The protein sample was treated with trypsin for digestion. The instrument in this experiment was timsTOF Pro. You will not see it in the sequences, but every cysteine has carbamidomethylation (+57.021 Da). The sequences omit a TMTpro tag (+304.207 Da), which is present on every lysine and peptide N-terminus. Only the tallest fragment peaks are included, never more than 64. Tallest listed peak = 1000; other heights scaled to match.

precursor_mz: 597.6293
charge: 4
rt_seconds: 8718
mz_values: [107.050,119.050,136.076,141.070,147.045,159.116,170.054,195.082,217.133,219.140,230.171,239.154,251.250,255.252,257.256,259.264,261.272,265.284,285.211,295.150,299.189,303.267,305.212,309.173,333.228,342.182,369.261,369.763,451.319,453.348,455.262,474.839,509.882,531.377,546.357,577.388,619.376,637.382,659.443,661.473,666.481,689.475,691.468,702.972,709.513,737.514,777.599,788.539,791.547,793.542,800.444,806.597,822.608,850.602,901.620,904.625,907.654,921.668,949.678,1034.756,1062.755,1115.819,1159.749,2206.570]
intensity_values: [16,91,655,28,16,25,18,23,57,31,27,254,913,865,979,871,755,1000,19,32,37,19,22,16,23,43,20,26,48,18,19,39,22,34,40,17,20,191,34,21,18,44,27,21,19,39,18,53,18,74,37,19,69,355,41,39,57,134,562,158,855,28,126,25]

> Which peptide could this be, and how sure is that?
#1 KIVIPPFLAYGEK [0.99]

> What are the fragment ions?
Imm-Y: 136.076
whole tag: 305.212
internal PPF: 342.182
b1(2+): 369.261
y1: 451.319
internal IPPF: 455.262
y3-H2O: 619.376
y3: 637.382
a1: 709.513
b1: 737.514
y4: 800.444
a2: 822.608
b2: 850.602
a3: 921.668
a4: 1034.756
b4: 1062.755